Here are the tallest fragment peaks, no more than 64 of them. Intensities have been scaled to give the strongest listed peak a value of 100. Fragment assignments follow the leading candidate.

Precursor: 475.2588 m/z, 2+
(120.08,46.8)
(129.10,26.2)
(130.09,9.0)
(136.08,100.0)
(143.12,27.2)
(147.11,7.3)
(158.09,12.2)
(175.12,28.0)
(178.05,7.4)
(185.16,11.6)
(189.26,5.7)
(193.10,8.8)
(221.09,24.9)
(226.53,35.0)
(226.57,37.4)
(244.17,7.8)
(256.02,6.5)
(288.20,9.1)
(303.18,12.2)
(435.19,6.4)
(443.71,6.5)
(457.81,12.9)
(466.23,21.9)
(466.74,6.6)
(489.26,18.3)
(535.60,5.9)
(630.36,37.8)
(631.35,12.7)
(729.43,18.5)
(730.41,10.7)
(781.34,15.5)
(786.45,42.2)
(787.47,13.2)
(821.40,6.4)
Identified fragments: y1 +R 175.12 | y2 +L 288.20 | y5 +NEV 630.36 | y6 +V 729.43 | y7 +G 786.45 | b2 +YG 221.09 | y1-NH3 158.09 | a2 193.10 | immonium Y 136.08
Match: YGVNEVLR 0.99
PTMs: none | Calculated mass: 948.5029 Da | Mass error: +0.2 ppm | Cleavages seen: 5 of 7 | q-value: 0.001 | From protein: Arp2/3 complex 34 kDa subunit (FOMPIDRAFT_162548, S8DLP8) | Location: 65-72 | Measured neutral mass: 948.503 Da | Order not shown by the fragments: N4-V6

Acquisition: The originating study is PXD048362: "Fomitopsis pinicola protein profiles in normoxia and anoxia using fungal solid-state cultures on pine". The material is from Fomitopsis pinicola. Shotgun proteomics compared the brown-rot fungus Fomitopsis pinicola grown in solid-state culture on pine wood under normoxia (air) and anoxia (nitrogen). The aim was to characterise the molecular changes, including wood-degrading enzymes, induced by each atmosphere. Protease used: trypsin. The spectra were recorded on Orbitrap Exploris 480.